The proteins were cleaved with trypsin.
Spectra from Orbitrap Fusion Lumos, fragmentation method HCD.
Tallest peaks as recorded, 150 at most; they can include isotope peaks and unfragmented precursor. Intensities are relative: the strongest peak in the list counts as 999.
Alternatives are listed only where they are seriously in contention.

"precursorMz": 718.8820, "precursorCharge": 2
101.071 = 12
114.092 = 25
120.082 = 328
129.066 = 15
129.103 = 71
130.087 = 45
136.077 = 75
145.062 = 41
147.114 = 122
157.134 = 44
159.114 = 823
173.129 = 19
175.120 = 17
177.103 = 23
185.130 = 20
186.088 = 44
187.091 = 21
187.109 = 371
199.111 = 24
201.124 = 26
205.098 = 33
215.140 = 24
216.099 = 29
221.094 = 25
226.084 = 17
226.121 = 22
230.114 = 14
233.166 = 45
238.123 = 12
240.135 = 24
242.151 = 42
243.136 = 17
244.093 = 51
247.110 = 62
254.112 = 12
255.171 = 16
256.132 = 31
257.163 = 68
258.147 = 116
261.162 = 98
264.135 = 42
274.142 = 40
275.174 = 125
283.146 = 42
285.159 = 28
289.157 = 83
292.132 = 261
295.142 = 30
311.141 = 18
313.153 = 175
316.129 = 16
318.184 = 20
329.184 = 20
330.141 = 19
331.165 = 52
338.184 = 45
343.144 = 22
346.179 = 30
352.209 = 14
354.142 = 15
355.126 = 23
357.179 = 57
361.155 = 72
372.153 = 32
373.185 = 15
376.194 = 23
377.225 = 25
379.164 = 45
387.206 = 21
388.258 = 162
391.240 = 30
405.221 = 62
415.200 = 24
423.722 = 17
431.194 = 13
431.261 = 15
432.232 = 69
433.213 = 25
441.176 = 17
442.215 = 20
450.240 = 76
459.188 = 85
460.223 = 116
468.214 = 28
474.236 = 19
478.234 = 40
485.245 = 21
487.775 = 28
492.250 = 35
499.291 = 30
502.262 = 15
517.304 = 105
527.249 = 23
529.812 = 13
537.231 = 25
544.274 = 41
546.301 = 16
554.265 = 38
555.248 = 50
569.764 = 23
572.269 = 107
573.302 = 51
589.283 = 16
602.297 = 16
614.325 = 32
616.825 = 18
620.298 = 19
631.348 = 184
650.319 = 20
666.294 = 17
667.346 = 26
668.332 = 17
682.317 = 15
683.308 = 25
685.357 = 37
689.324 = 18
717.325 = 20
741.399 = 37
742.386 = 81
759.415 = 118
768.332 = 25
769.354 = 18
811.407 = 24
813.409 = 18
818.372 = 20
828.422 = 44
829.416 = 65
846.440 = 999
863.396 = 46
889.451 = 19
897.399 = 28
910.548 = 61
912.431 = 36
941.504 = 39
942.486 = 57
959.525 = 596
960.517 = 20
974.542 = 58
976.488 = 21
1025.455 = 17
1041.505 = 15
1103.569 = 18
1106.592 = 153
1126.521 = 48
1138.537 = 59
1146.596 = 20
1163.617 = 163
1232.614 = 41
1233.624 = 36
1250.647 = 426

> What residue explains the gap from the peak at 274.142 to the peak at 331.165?
Gap: 57.023 | Match: glycine (G) | Residue mass: 57.021

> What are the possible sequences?
1) SVSGFLSQNELQK, probability 99%

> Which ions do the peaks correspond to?
101.07: immonium Q
120.08: immonium F
129.10: y1-H2O
130.09: y1-NH3
145.06: int. SG
147.11: y1
159.11: a2
173.13: int. LS-CO
177.10: int. GF-CO
187.11: b2
201.12: int. LS
205.10: int. GF
215.14: int. EL-CO
216.10: int. SQ
226.08: int. NE-H2O
233.17: int. FL-CO
242.15: int. LQ
243.14: int. EL
244.09: int. NE
256.13: b3-H2O
257.16: y2-H2O
258.15: y2-NH3
261.16: int. FL
274.14: b3
275.17: y2
292.13: int. SGF
313.15: b4-H2O
318.18: int. GFL
329.18: int. LSQ
330.14: int. SQN
331.17: b4
354.14: int. QNE-H2O
357.18: int. NEL
372.15: int. QNE
388.26: y3
423.72: y7++
450.24: a5
459.19: int. SQNE
460.22: b5-H2O
478.23: b5
499.29: y4-H2O
517.30: y4
614.33: y5-NH3
616.83: y11-H2O++
631.35: y5
741.40: y6-H2O
742.39: y6-NH3
828.42: y7-H2O
829.42: y7-NH3
846.44: y7
959.53: y8
1106.59: y9
1146.60: y10-NH3
1163.62: y10
1250.65: y11